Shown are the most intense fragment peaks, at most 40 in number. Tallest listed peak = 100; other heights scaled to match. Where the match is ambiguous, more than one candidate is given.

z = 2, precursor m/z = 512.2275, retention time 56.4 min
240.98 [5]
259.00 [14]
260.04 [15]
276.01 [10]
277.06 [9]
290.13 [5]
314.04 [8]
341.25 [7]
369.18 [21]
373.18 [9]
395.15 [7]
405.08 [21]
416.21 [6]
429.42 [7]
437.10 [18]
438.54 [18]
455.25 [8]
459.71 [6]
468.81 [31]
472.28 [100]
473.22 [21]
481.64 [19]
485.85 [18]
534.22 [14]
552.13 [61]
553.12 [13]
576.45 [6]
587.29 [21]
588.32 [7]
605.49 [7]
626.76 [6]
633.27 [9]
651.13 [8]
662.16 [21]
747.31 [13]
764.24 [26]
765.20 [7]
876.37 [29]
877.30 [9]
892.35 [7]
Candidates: {"MKLVDC(cam)EE": 0.99}
Theoretical neutral mass: 1022.4413 Da | Share of listed intensity explained: 63% | Bond coverage: 7 of 7 | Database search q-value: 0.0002 | Taxon: Schizosaccharomyces pombe | Precursor neutral mass: 1022.440 Da | Order not fixed by the main ion series: none
Fragment ions: y2 = 277.06 | y3 = 437.10 | y4 = 552.13 | y5 = 651.13 | y6 = 764.24 | y7 = 892.35 | b2 = 260.04 | b3 = 373.18 | b4 = 472.28 | b5 = 587.29 | b6 = 747.31 | b7 = 876.37 | y2-H2O = 259.00 | y5-H2O = 633.27 | b4-NH3 = 455.25 | b4 13C = 473.22 | y4 13C = 553.12 | b5 13C = 588.32 | y6 13C = 765.20 | b7 13C = 877.30

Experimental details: Sample species: Schizosaccharomyces pombe OY26. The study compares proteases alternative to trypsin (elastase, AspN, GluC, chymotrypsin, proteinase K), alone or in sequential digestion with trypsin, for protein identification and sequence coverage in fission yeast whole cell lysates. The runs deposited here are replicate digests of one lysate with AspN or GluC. Conditions of this sample: strain: oy26; material: whole cell lysate; extract: in-gel digest with GluC. Peptides were produced with Glu-C as the protease. Measured on LTQ Orbitrap Elite (CID). Fragments were measured at unit resolution, so match them within 0.5 m/z.